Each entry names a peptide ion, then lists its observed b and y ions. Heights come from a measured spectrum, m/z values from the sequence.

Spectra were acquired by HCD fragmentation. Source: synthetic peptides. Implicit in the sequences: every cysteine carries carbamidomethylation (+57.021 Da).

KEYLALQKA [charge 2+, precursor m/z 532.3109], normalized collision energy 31
[
	(218.150, 999) <y(2)>
	(806.477, 810) <y(7)>
	(718.413, 729) <b(6)>
	(846.472, 621) <b(7)>
	(935.520, 594) <y(8)>
	(605.329, 567) <b(5)>
	(530.330, 432) <y(5)>
	(643.414, 270) <y(6)>
	(534.292, 243) <b(4)>
	(258.145, 216) <b(2)>
	(346.208, 216) <y(3)>
	(459.293, 216) <y(4)>
	(421.208, 189) <b(3)>
	(487.787, 27) <b(8)²⁺>
]

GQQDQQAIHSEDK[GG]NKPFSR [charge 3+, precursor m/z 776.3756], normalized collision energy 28
[
	(1007.490, 999) <y(16)²⁺>
	(1071.520, 869) <y(17)²⁺>
	(729.858, 719) <y(11)²⁺>
	(186.087, 549) <b(2)>
	(821.918, 470) <y(13)²⁺>
	(506.272, 460) <y(4)>
	(949.977, 410) <y(15)²⁺>
	(885.948, 370) <y(14)²⁺>
	(786.400, 280) <y(12)²⁺>
	(661.328, 260) <y(10)²⁺>
	(495.778, 210) <y(7)²⁺>
	(314.146, 150) <b(3)>
	(429.173, 110) <b(4)>
	(634.367, 90) <y(5)>
	(557.231, 70) <b(5)>
	(748.410, 70) <y(6)>
	(990.548, 70) <y(7)>
	(1321.650, 70) <y(10)>
	(1337.572, 60) <b(12)>
	(175.119, 40) <y(1)>
]

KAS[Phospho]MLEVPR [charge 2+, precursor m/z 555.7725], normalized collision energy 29
[
	(744.407, 999) <y(6)>
	(200.139, 934) <b(2)>
	(272.172, 805) <y(2)>
	(500.283, 636) <y(4)>
	(613.367, 636) <y(5)>
	(371.240, 623) <y(3)>
	(911.406, 298) <y(7)>
	(839.373, 221) <b(7)>
	(175.119, 208) <y(1)>
	(740.305, 143) <b(6)>
	(982.443, 104) <y(8)>
	(611.262, 65) <b(5)>
]

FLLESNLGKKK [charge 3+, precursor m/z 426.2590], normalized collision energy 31
[
	(508.809, 999) <y(9)²⁺>
	(774.483, 330) <y(7)>
	(452.267, 270) <y(8)²⁺>
	(261.160, 250) <b(2)>
	(565.351, 210) <y(10)²⁺>
	(387.745, 190) <y(7)²⁺>
	(903.526, 170) <y(8)>
	(460.324, 160) <y(4)>
	(147.113, 120) <y(1)>
	(275.208, 80) <y(2)>
	(573.408, 60) <y(5)>
	(687.451, 50) <y(6)>
	(403.303, 20) <y(3)>
	(1016.610, 20) <y(9)>
	(344.229, 10) <y(6)²⁺>
]

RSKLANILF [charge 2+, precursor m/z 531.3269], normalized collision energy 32
[
	(392.245, 999) <b(7)²⁺>
	(783.484, 809) <b(7)>
	(670.399, 450) <b(6)>
	(279.170, 330) <y(2)>
	(448.787, 300) <b(8)²⁺>
	(166.086, 240) <y(1)>
	(556.357, 220) <b(5)>
	(485.319, 150) <b(4)>
	(335.703, 110) <b(6)²⁺>
	(896.568, 100) <b(8)>
	(372.235, 50) <b(3)>
	(244.140, 30) <b(2)>
	(278.682, 10) <b(5)²⁺>
]